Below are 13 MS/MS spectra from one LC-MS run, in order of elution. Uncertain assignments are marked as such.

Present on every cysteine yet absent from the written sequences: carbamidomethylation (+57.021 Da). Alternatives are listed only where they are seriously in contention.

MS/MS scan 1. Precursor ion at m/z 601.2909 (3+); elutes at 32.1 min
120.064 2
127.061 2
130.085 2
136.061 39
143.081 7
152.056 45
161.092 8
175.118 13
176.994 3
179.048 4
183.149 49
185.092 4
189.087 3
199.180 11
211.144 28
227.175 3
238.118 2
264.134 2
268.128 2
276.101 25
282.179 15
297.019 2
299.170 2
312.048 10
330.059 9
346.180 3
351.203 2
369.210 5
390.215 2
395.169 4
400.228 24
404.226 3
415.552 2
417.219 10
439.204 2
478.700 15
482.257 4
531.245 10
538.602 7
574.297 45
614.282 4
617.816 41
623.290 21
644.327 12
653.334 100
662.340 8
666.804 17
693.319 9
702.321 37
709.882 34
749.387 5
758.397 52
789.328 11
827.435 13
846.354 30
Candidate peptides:
* STPLASPSPSPGRS[+79.9663]PQR (very high)
Modified residues: phosphorylation on S14 | Calculated mass: 1800.8520 Da | Species: Homo sapiens | Precursor neutral mass: 1800.851 Da | Residues whose order the peaks leave open: S1-T2, P3-L4, P7-S8, P9-S10, P11-S14, P15-Q16
Ion assignments:
ion	m/z
y1	175.118
y3	400.228
y7++	439.204
y9++	531.245
y11++	623.290
y12++	666.804
y13++	702.321
b2	189.087
y7-H3PO4++	390.215
y9-H3PO4++	482.257
y11-H3PO4++	574.297
y11-H2O++	614.282
y12-H3PO4++	617.816
y13-H3PO4++	653.334
y14-H3PO4++	709.882
y15-H3PO4++	758.397
b3-H2O	268.128
a2	161.092
int PL-CO	183.149
int SP	185.092
int PL	211.144
int PLA	282.179
int PLAS	369.210

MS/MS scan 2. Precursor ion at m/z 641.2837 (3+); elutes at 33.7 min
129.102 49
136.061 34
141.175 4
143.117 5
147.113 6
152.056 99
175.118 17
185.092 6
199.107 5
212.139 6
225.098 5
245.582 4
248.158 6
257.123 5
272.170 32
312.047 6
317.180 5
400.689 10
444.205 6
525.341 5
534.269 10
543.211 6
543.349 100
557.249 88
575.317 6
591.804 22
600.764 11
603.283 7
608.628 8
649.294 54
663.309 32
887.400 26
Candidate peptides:
* KTS[+79.9663]IDPSPESHEVMER (moderate)
* KT[+79.9663]SIDPSPESHEVMER (very low)
The peaks do not settle the modification site.
Species: Homo sapiens | Precursor neutral mass: 1920.829 Da
Ion assignments for the first candidate:
ion	m/z
y1	175.118
y4	534.269
y5	663.309
y6++	400.689
y7	887.400
y7++	444.205
y9++	557.249
y10++	600.764
y11++	649.294
b2-H2O	212.139
parent-H3PO4+++	608.628

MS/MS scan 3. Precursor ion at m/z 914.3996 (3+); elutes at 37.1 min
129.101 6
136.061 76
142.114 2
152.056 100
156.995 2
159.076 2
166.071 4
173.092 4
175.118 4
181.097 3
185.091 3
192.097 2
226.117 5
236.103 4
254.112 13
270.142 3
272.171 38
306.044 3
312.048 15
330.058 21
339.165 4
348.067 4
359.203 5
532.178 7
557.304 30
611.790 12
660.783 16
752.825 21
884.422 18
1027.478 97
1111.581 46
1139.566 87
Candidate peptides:
* ATASPRPSSGNIPSS[+79.9663]PTASGGGS[+79.9663]PTSPR (low)
* ATASPRPSSGNIPSS[+79.9663]PTAS[+79.9663]GGGSPTSPR (very low)
* ATASPRPSSGNIPSSPT[+79.9663]ASGGGS[+79.9663]PTSPR (very low)
* ATASPRPSSGNIPS[+79.9663]SPTASGGGS[+79.9663]PTSPR (very low)
The peaks do not settle the modification site.
Species: Homo sapiens | Precursor neutral mass: 2740.177 Da
Ion assignments for the first candidate:
ion	m/z
y1	175.118
y2	272.171
y3	359.203
y5	557.304
b2	173.092
b12	1139.566
y10-H3PO4	884.422
y14-H3PO4++	660.783
y16-H3PO4++	752.825
b3-H2O	226.117
a12	1111.581
int PTA	270.142

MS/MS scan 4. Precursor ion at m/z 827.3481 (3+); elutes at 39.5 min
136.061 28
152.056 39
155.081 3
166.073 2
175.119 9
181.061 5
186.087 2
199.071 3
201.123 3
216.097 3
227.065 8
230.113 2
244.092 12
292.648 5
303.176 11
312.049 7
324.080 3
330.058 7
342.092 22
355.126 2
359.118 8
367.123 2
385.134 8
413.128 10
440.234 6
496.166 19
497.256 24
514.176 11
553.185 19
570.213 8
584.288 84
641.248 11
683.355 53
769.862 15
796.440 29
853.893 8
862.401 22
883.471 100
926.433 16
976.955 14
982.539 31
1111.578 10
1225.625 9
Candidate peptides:
* QDDATGAGQDS[+79.9663]ENEVSLVSGHQR (very high)
Modified residues: phosphorylation on S11 | Calculated mass: 2479.0249 Da | Species: Homo sapiens | Precursor neutral mass: 2479.022 Da | Residues whose order the peaks leave open: Q1-D2, A4-E12
Ion assignments:
ion	m/z
y1	175.119
y2	303.176
y3	440.234
y4	497.256
y5	584.288
y5++	292.648
y6	683.355
y7	796.440
y8	883.471
y9	982.539
y10	1111.578
y11	1225.625
b2	244.092
b3	359.118
y14-H3PO4++	769.862
y16-H3PO4++	862.401
y18-H3PO4++	926.433
y19-H3PO4++	976.955
b2-NH3	227.065
b3-NH3	342.092
b4-NH3	413.128
b5-NH3	514.176
b6-H2O	570.213
b7-H2O	641.248
a2	216.097
int GQ	186.087
int SL	201.123
int ATG	230.113

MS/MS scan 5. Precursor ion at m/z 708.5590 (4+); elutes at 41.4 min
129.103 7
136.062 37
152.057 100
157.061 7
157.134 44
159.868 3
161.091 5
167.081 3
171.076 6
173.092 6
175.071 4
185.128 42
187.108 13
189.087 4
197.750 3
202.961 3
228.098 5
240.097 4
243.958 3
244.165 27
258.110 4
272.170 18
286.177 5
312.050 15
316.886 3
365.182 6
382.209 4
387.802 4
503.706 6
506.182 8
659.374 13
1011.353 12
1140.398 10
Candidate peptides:
* LATSSASSQSHTFISSVESECHSS[+79.9663]PK (low)
* LATSSASSQSHTFISSVESECHS[+79.9663]SPK (very low)
* LATSSASSQSHTFISSVES[+79.9663]ECHSSPK (very low)
The peaks do not settle the modification site.
Precursor neutral mass: 2830.207 Da
Ion assignments for the first candidate:
ion	m/z
y2	244.165
y8	1011.353
y8++	506.182
y9	1140.398
b2	185.128
b3	286.177
y1-H2O	129.103
a2	157.134

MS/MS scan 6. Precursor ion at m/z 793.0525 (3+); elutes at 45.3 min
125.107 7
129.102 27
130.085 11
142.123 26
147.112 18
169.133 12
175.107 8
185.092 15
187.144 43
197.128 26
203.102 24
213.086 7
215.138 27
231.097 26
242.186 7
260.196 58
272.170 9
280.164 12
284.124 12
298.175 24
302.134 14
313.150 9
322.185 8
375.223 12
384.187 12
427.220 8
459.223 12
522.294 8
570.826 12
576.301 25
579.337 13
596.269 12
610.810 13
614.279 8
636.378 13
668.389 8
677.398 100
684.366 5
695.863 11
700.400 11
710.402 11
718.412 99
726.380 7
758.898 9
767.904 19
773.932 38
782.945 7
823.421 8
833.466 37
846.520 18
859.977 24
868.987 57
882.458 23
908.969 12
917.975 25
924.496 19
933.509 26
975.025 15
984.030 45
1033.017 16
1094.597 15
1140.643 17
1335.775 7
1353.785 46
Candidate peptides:
* LTTEATQT[+79.9663]PVS[+79.9663]NKKPVFDLK (very high)
Modified residues: phosphorylation on T8 and phosphorylation on S11 | Calculated mass: 2376.1379 Da | Species: Homo sapiens | Precursor neutral mass: 2376.136 Da | Residues whose order the peaks leave open: L1-T2, T3-T8, P9-K14, P15-V16
Ion assignments:
ion	m/z
y1	147.112
y2	260.196
y3	375.223
y4	522.294
y6	718.412
y12++	726.380
b2	215.138
y1-H2O	129.102
y1-NH3	130.085
y2-H2O	242.186
y6-H2O	700.400
y10-H3PO4++	579.337
y12-H3PO4	1353.785
y12-H3PO4++	677.398
y13-H3PO4++	767.904
y15-H3PO4++	882.458
y16-H3PO4++	917.975
y18-H3PO4++	1033.017
b2-H2O	197.128
b3-H2O	298.175
b4-H2O	427.220
a2	187.144
int TT-CO	175.107
int TT-H2O	185.092
int TT	203.102
int TE-H2O	213.086
int TE	231.097
int TEA-H2O	284.124
int TEA	302.134
int PVFD	459.223

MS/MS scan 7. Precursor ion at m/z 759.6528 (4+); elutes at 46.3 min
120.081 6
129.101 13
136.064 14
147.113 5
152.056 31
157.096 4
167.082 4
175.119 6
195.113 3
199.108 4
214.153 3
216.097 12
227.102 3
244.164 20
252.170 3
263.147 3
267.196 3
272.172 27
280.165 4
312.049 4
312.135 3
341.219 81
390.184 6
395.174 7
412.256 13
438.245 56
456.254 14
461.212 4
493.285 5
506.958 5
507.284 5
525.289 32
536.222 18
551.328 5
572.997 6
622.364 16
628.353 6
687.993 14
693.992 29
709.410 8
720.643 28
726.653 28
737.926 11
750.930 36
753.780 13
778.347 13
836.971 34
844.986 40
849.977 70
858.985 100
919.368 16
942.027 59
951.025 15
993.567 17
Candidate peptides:
* ALRPPHGPPRPGALTPTPSLSSQALPS[+79.9663]PR (high)
Modified residues: phosphorylation on S27 | Calculated mass: 3034.5866 Da | Species: Homo sapiens | Precursor neutral mass: 3034.582 Da | Residues whose order the peaks leave open: A1-L14, P16-T17, P18-S19, L20-L25, P26-S27
Ion assignments:
ion	m/z
y1	175.119
y2	272.172
y4	536.222
b14++	709.410
b15+++	506.958
b17++	858.985
b17+++	572.997
b19++	951.025
y4-H3PO4	438.245
y5-H3PO4	551.328
y6-H3PO4	622.364
b15-H2O++	750.930
b17-H2O++	849.977
b19-H2O++	942.027
int PP	195.113
int TP	199.108
int SQ	216.097

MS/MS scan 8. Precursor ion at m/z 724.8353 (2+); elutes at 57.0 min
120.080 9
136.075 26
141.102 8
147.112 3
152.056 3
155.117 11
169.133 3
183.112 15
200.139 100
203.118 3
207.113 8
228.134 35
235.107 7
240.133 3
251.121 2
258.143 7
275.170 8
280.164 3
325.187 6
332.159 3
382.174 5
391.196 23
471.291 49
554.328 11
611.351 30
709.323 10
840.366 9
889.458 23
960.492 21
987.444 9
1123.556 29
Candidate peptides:
* NIYAFMGT[+79.9663]PVQK (very high)
Modified residues: phosphorylation on T8 | Calculated mass: 1447.6571 Da | Species: Homo sapiens | Precursor neutral mass: 1447.656 Da | Residues whose order the peaks leave open: N1-I2, A4-F5, G7-T8, P9-V10
Ion assignments:
ion	m/z
y1	147.112
y2	275.170
y4	471.291
y6	709.323
y7	840.366
b2	228.134
b3	391.196
y2-NH3	258.143
y5-H3PO4	554.328
y6-H3PO4	611.351
y8-H3PO4	889.458
y9-H3PO4	960.492
y10-H3PO4	1123.556
a2	200.139
int YA-CO	207.113
int YA	235.107
int PVQ	325.187
int YAF	382.174
imm F	120.080
imm Y	136.075

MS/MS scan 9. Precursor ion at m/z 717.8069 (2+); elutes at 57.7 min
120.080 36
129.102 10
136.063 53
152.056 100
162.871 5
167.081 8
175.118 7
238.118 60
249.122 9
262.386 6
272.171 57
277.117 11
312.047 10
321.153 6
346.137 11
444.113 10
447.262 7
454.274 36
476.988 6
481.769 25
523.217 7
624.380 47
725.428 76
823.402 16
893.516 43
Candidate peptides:
* FES[+79.9663]PATGILS[+79.9663]PR (very high)
Modified residues: phosphorylation on S3 and phosphorylation on S10 | Calculated mass: 1433.5993 Da | Species: Homo sapiens | Precursor neutral mass: 1433.599 Da | Residues whose order the peaks leave open: F1-E2, P4-A5, T6-S10
Ion assignments:
ion	m/z
y1	175.118
y2	272.171
y7	823.402
b2	277.117
b3	444.113
y4-H3PO4	454.274
y6-H3PO4	624.380
y7-H3PO4	725.428
y9-H3PO4	893.516
y9-H3PO4++	447.262
b3-H3PO4	346.137
a2	249.122
imm F	120.080

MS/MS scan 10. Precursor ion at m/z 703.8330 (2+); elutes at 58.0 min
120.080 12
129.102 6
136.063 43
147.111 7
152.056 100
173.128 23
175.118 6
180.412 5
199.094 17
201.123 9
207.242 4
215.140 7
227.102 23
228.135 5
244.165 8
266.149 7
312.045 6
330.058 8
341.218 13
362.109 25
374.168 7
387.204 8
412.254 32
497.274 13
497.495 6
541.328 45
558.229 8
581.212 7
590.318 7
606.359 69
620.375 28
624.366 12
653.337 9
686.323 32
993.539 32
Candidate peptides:
* ESVPEFPLS[+79.9663]PPK (very high)
Modified residues: phosphorylation on S9 | Calculated mass: 1405.6530 Da | Species: Homo sapiens | Precursor neutral mass: 1405.651 Da | Residues whose order the peaks leave open: E1-S9
Ion assignments:
ion	m/z
y1	147.111
y2	244.165
y3	341.218
y1-H2O	129.102
y6-H3PO4	620.375
y9-H3PO4	993.539
y9-H3PO4++	497.274
y11-H3PO4++	590.318
imm F	120.080

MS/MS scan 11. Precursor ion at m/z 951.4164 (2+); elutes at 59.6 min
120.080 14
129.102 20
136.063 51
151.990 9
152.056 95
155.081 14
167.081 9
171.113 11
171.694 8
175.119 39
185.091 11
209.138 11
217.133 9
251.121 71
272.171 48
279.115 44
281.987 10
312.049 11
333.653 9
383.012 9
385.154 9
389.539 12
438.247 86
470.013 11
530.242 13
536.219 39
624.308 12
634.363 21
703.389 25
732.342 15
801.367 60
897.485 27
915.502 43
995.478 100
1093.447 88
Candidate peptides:
* MFVSSSGLPPS[+79.9663]PVPS[+79.9663]PR (high)
Modified residues: phosphorylation on S11 and phosphorylation on S15 | Calculated mass: 1900.8196 Da | Species: Homo sapiens | Precursor neutral mass: 1900.818 Da | Residues whose order the peaks leave open: M1-F2, V3-L8, P9-S11, P12-V13, P14-S15
Ion assignments:
ion	m/z
y1	175.119
y2	272.171
y4	536.219
y6	732.342
y9	1093.447
b2	279.115
y4-H3PO4	438.247
y6-H3PO4	634.363
y7-H3PO4	801.367
a2	251.121
int GL	171.113
imm F	120.080

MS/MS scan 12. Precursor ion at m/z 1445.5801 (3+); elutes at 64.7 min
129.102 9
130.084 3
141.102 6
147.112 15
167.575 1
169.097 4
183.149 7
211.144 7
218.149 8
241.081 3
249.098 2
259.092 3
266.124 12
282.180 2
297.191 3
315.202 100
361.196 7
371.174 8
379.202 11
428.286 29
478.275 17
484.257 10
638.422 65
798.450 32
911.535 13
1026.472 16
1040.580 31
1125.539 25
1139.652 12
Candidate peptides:
* HQIVTMSNDVSEEES[+79.9663]EEEEEDS[+79.9663]DEEEVELCPILPAK (very low)
* HQIVTMSNDVS[+79.9663]EEESEEEEEDS[+79.9663]DEEEVELCPILPAK (very low)
* HQIVTMSNDVS[+79.9663]EEES[+79.9663]EEEEEDSDEEEVELCPILPAK (very low)
The peaks do not settle the modification site.
Species: Homo sapiens | Precursor neutral mass: 4333.718 Da
Ion assignments for the first candidate:
ion	m/z
y1	147.112
y2	218.149
y3	315.202
y4	428.286
y6	638.422
y7	798.450
y8	911.535
y9	1040.580
y10	1139.652
b2	266.124
b4	478.275
b9	1026.472
b10	1125.539
y1-H2O	129.102
y1-NH3	130.084
y3-H2O	297.191
b2-NH3	249.098
b3-H2O	361.196
int PA-CO	141.102
int PA	169.097
int PI-CO	183.149
int PI	211.144
int EE-H2O	241.081
int EE	259.092
int LPA	282.180
int LCP	371.174
int LCPI	484.257

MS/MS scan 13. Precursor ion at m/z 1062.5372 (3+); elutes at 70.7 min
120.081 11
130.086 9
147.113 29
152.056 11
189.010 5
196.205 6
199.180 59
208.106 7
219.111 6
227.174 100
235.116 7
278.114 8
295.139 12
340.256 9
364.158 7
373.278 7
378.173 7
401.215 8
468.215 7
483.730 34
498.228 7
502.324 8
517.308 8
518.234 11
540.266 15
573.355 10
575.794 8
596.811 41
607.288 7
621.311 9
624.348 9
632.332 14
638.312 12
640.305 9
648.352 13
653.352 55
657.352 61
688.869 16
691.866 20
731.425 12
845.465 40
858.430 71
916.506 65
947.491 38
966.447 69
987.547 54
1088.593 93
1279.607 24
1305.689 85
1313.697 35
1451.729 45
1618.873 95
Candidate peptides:
* LLIPERDPLEEIAESS[+79.9663]PQTAANSAAELLK (very high)
Modified residues: phosphorylation on S16 | Calculated mass: 3184.5905 Da | Species: Homo sapiens | Precursor neutral mass: 3184.590 Da | Residues whose order the peaks leave open: P4-E11, I12-E14, S15-S16, P17-Q18, S23-A24
Ion assignments:
ion	m/z
y1	147.113
y3	373.278
y4	502.324
y5	573.355
y7	731.425
y8	845.465
y9	916.506
y10	987.547
y11	1088.593
y13	1313.697
y13++	657.352
b2	227.174
b3	340.256
b11	1305.689
b11++	653.352
b14	1618.873
y1-NH3	130.086
y13-H2O++	648.352
y14-H3PO4++	691.866
a2	199.180
int PERD	498.228

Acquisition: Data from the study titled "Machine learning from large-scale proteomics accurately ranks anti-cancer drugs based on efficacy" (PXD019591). Species: Homo sapiens. Conditions of this sample: material: cancer cell line. The peptides come from proteins digested with trypsin. Instrument: Q Exactive Plus.